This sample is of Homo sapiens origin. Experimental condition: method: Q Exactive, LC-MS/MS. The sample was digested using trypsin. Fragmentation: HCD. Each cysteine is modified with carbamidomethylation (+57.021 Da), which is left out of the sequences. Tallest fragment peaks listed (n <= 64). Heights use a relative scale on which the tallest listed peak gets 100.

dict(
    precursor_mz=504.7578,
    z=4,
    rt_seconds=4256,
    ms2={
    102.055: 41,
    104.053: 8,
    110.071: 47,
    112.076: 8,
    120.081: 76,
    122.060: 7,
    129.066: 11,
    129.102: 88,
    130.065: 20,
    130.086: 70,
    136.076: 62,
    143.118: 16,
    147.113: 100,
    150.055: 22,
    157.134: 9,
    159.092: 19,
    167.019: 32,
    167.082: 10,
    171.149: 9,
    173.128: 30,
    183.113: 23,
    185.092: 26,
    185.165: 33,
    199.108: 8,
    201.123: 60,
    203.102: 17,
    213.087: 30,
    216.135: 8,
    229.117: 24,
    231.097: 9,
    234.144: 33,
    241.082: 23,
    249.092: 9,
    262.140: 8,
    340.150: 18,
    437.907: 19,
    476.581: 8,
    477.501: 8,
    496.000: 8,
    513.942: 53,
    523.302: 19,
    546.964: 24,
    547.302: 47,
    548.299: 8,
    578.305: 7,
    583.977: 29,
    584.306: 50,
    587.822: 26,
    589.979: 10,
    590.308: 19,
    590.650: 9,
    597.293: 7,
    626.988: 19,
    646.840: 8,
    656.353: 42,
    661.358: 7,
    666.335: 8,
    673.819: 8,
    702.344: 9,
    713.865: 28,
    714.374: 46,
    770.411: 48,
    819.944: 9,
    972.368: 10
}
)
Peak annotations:
147.113: y1 +K
234.144: y2 +S
548.299: y5 +SNL
523.302: y9²⁺
587.822: y10²⁺ +E
656.353: y11²⁺ +H
437.907: y11³⁺
713.865: y12²⁺ +D
770.411: y13²⁺ +L
513.942: y13³⁺
819.944: y14²⁺ +V
546.964: y14³⁺
589.979: y15³⁺ +E
249.092: b2 +M[Oxidation]T
129.102: y1-H2O
130.086: y1-NH3
216.135: y2-H2O
185.092: b2-CH4SO
102.055: Imm-E
104.053: Imm-M
110.071: Imm-H
Leading candidate: M[Oxidation]TEVLDHEERVISNLSK
Posterior probability: 99%
Next best: none
Mods: oxidation on M1 | Molecular formula: C84H142N24O31S | Calculated monoisotopic mass: 2014.9994 Da | Share of listed intensity explained: 45% | Species: Homo sapiens